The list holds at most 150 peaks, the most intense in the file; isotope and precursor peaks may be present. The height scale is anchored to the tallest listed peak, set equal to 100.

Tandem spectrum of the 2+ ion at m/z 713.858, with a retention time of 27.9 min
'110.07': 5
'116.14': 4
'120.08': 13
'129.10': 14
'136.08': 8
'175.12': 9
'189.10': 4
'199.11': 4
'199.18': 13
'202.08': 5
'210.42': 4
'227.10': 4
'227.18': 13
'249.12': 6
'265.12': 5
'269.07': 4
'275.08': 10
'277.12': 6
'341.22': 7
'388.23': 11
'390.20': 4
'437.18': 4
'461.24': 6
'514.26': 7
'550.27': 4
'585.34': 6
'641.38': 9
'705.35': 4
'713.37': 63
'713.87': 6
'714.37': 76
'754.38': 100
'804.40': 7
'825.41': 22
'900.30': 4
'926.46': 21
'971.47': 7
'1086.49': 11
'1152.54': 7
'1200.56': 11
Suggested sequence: LLNC(cam)TAPGPDAAAR (secure)
Mods: carbamidomethylation on C4; Calculated mass: 1425.7034 Da; Intensity explained: 44%; Backbone bonds with an ion: 7 of 13; Precursor neutral mass: 1425.701 Da
Peak identities:
175.12: y1
388.23: y4
754.38: y8
825.41: y9
926.46: y10
1086.49: y11
1200.56: y12
227.18: b2
341.22: b3
199.18: a2
705.35: p-NH3 2+
275.08: internal NC(cam)

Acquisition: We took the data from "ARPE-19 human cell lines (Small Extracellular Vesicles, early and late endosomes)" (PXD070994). The specimen is from Homo sapiens. Sample details: strain: ARPE-19; material: late endosomes; genotype: wild type. Proteolysis: trypsin. Data acquired on Q Exactive HF.